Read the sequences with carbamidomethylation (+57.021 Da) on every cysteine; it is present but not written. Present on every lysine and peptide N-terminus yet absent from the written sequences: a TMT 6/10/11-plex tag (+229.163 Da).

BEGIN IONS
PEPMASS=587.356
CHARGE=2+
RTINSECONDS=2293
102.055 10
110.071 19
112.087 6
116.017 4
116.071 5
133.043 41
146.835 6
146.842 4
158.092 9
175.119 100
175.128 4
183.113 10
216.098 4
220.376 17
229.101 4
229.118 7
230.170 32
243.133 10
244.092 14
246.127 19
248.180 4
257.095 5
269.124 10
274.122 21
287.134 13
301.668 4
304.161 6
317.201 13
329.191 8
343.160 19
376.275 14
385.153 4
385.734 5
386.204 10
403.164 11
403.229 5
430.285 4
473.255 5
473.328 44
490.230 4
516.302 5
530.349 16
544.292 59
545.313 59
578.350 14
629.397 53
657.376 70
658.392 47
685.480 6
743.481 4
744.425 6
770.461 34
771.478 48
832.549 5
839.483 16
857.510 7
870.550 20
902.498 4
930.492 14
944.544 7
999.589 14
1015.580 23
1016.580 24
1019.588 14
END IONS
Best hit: SLDLIVER
Confidence: very strong, 99%
Molecular formula: C49[13C]4H93N12[15N]O16; Explained intensity: 44%; Cleavages seen: 7 of 7; Source protein: ABC transporter ATP-binding protein (DQK91_20675, A0A6P1ZA87); Position in protein: 24-31; Species: Oceanidesulfovibrio marinus; Precursor neutral mass: 1172.697 Da; Residues whose order the peaks leave open: none
Fragment matches:
| m/z | ion |
|---|---|
| 175.119 | y1 |
| 545.313 | b3 |
| 629.397 | y5 |
| 771.478 | b5 |
| 658.392 | b4 |
| 230.170 | cleaved tag |
| 870.550 | b6 |
| 999.589 | b7 |
| 578.350 | parent-18^2 |
| 287.134 | y2-17 |
| 317.201 | b1 |
| 102.055 | immonium E |
| 386.204 | y3-17 |
| 158.092 | y1-17 |
| 229.118 | int(LD) |
| 857.510 | y7 |
| 112.087 | immonium R-17 |
| 744.425 | y6 |
| 304.161 | y2 |
| 403.229 | y3 |
| 743.481 | a5 |
| 430.285 | b2 |

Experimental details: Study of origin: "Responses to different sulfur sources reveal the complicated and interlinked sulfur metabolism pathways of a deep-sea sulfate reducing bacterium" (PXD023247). The sample comes from Oceanidesulfovibrio marinus. Conditions of this sample: run type: fraction series; strain: CS1; material: cells. The proteins were cleaved with trypsin. The instrument in this experiment was Q Exactive Plus; ions were fragmented by HCD.